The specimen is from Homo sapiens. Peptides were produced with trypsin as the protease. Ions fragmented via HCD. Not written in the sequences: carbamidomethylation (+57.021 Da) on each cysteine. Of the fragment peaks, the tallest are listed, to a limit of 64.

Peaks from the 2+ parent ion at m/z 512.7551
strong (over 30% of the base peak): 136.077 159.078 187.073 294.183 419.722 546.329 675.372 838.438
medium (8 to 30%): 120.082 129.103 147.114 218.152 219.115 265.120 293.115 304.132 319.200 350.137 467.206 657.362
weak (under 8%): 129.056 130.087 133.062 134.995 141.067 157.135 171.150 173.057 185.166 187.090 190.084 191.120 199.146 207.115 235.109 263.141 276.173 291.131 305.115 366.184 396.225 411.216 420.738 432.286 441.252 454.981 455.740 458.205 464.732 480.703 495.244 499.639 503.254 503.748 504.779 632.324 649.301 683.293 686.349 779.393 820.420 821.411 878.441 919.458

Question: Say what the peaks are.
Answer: 147.11 -> y_1+ +K, 218.15 -> y_2+ +A, 319.20 -> y_3+ +T, 432.29 -> y_4+ +L, 546.33 -> y_5+ +N, 675.37 -> y_6+ +E, 838.44 -> y_7+ +Y, 419.72 -> y_7++, 187.07 -> b_2+ +DA, 350.14 -> b_3+ +Y, 129.10 -> y_1-H2O+, 130.09 -> y_1-NH3+, 657.36 -> y_6-H2O+, 820.42 -> y_7-H2O+, 821.41 -> y_7-NH3+, 159.08 -> a_2+, 503.75 -> p-H2O++, 207.12 -> internal AY-CO, 235.11 -> internal AY, 265.12 -> internal YE-CO, 293.12 -> internal YE, 136.08 -> Imm-Y

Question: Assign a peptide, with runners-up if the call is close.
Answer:
1) DAYENLTAK: 0.99

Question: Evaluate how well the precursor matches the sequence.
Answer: The calculated m/z is 512.7509, so the error is +8.1 ppm.

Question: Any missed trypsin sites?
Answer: Count: 0.